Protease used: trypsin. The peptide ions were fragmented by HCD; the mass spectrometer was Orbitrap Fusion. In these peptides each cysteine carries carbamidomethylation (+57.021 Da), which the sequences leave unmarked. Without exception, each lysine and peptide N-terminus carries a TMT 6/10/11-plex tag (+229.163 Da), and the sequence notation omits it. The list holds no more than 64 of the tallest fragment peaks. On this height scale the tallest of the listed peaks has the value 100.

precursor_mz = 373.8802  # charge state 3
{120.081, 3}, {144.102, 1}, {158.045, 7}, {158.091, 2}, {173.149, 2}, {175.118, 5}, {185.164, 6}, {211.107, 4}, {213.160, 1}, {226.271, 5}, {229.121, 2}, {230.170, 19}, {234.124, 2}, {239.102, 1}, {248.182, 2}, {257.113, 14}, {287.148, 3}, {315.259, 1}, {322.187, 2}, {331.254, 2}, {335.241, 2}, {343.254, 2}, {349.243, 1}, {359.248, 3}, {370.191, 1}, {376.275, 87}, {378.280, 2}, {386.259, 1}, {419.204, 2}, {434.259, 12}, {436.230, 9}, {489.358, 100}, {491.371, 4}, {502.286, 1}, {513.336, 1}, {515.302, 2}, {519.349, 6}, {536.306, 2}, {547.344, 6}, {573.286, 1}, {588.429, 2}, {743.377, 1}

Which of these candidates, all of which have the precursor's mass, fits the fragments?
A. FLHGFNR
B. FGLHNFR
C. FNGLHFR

The answer is FGLHNFR, option B.

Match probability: 0.99
Identified fragments: 120.081 imm(F); 158.091 y(1)-NH3; 175.118 y(1); 230.170 tag ion; 287.148 y(4)^2+; 322.187 y(2); 349.243 a(1); 419.204 y(3)-NH3; 434.259 b(2); 436.230 y(3); 519.349 a(3); 547.344 b(3); 573.286 y(4)